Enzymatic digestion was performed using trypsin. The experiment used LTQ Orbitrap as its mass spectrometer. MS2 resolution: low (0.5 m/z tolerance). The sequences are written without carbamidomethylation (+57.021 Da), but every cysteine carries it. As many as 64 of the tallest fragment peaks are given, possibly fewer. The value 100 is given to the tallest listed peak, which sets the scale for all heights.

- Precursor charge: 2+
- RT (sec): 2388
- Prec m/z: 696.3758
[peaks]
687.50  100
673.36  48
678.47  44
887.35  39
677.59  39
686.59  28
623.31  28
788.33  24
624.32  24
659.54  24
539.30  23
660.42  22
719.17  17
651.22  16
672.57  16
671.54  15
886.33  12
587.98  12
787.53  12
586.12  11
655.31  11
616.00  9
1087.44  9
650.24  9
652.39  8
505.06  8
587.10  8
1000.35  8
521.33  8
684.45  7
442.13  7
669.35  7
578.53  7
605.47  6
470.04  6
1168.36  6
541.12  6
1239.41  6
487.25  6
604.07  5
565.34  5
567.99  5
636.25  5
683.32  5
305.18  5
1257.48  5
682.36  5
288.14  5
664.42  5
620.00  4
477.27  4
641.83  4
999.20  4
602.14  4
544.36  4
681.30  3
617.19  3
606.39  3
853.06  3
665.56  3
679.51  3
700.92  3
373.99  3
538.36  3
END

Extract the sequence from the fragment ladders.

Precursor (2+) at m/z 696.3758: neutral mass 1390.737 Da.

y ladder, read from the C-terminal end, beginning with water plus a proton (19.018):
y? 442.13: +423.11 = an unresolved gap
y? 539.30: +97.17 = P
y? 673.36: +134.06 = an unresolved gap
y? 788.33: +114.97 = D
y? 887.35: +99.02 = V
y? 1000.35: +113.00 = L/I
y? 1087.44: +87.09 = S
Last y ion to whole peptide (MH+): 304.30 = an unresolved gap

b ladder from the N-terminus, baseline proton = 1.007:
b? 505.06: +504.05 = an unresolved gap
b? 604.07: +99.01 = V
b? 719.17: +115.10 = D
b? 1168.36: +449.19 = an unresolved gap
b? 1239.41: +71.05 = A
How far from the last b ion to MH+ minus water? 134.32 = an unresolved gap

b 1168.36 plus y 442.13 differs from the neutral mass plus two protons by 217.74 = perhaps A + F, or A + M(+15.99), or M + S (order unknown)

Partial sequence: {304.30}SLVD{134.06}P{217.74}A{134.32}. L is written for L/I.

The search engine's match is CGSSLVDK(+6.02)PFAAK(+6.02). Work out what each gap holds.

The gap of 304.30 is C(+57.02)GS, calculated 304.084.
The gap of 134.06 is K(+6.02), calculated 134.115.
The gap of 217.74 is FA, calculated 218.106.
The gap of 134.32 is K(+6.02), calculated 134.115.
Total: 1390.732 Da calculated, 1390.737 Da from the precursor.

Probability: 99%
Assignments: b4-H2O at 373.99; y4 at 442.13; b5-H2O at 487.25; b5 at 505.06; y5-H2O at 521.33; y5 at 539.30; y10^2 at 544.36; b6-H2O at 586.12; y11^2 at 587.98; b6 at 604.07; y6-H2O at 655.31; y6 at 673.36; parent-H2O^2 at 687.50; b7 at 719.17; y7 at 788.33; y8 at 887.35; y9 at 1000.35; y10 at 1087.44; b11 at 1168.36; b12 at 1239.41